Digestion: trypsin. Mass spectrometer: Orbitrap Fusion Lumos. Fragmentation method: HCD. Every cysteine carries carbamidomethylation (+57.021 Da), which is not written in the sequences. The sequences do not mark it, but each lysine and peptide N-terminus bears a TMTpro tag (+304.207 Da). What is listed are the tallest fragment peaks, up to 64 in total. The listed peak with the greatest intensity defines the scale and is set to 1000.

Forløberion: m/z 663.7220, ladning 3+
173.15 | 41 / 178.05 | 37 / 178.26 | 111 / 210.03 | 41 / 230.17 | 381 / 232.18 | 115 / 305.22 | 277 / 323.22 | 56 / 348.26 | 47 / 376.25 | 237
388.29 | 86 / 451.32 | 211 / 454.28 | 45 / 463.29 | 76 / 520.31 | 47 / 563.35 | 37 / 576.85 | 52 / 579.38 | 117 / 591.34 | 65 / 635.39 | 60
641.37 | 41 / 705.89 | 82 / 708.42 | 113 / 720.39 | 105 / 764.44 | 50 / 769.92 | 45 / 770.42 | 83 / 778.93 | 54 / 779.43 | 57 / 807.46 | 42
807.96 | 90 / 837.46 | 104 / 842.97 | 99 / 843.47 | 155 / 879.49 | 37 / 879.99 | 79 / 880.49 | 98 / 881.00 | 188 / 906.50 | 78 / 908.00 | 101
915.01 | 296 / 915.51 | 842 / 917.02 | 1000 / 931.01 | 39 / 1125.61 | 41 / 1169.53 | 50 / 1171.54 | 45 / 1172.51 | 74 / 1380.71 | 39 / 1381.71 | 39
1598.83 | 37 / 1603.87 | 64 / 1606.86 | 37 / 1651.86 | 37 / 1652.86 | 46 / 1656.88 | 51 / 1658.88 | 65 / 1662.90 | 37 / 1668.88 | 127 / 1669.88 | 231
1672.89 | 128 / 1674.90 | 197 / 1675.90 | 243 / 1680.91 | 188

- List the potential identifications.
  ASGAEKEEQK - 0.99

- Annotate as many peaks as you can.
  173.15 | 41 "unassigned" / 178.05 | 37 "unassigned" / 178.26 | 111 "unassigned" / 210.03 | 41 "unassigned" / 230.17 | 381 "unassigned" / 232.18 | 115 "unassigned" / 305.22 | 277 "tag ion" / 323.22 | 56 "unassigned" / 348.26 | 47 "a1" / 376.25 | 237 "b1"
388.29 | 86 "unassigned" / 451.32 | 211 "y1" / 454.28 | 45 "unassigned" / 463.29 | 76 "b2" / 520.31 | 47 "b3" / 563.35 | 37 "a4" / 576.85 | 52 "b6^2+" / 579.38 | 117 "y2" / 591.34 | 65 "b4" / 635.39 | 60 "y5^2+"
641.37 | 41 "b7^2+" / 705.89 | 82 "b8^2+" / 708.42 | 113 "y3" / 720.39 | 105 "b5" / 764.44 | 50 "unassigned" / 769.92 | 45 "b9^2+" / 770.42 | 83 "b9^2+ isotope" / 778.93 | 54 "unassigned" / 779.43 | 57 "unassigned" / 807.46 | 42 "y9^2+"
807.96 | 90 "unassigned" / 837.46 | 104 "y4" / 842.97 | 99 "unassigned" / 843.47 | 155 "unassigned" / 879.49 | 37 "unassigned" / 879.99 | 79 "unassigned" / 880.49 | 98 "unassigned" / 881.00 | 188 "unassigned" / 906.50 | 78 "unassigned" / 908.00 | 101 "unassigned"
915.01 | 296 "unassigned" / 915.51 | 842 "unassigned" / 917.02 | 1000 "unassigned" / 931.01 | 39 "unassigned" / 1125.61 | 41 "unassigned" / 1169.53 | 50 "unassigned" / 1171.54 | 45 "unassigned" / 1172.51 | 74 "unassigned" / 1380.71 | 39 "unassigned" / 1381.71 | 39 "unassigned"
1598.83 | 37 "unassigned" / 1603.87 | 64 "unassigned" / 1606.86 | 37 "unassigned" / 1651.86 | 37 "unassigned" / 1652.86 | 46 "unassigned" / 1656.88 | 51 "unassigned" / 1658.88 | 65 "unassigned" / 1662.90 | 37 "unassigned" / 1668.88 | 127 "unassigned" / 1669.88 | 231 "unassigned"
1672.89 | 128 "unassigned" / 1674.90 | 197 "unassigned" / 1675.90 | 243 "unassigned" / 1680.91 | 188 "unassigned"

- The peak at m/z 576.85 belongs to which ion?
  m/z 576.85 is due to b6^2+, that is, the first 6 residues (ASGAEK), charge 2+.

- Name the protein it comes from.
  GTPase IMAP family member 4 (Gimap4, Q99JY3), residues 193 to 202.

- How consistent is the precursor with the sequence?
  m/z (calc) = 663.7193; error = +4.1 ppm.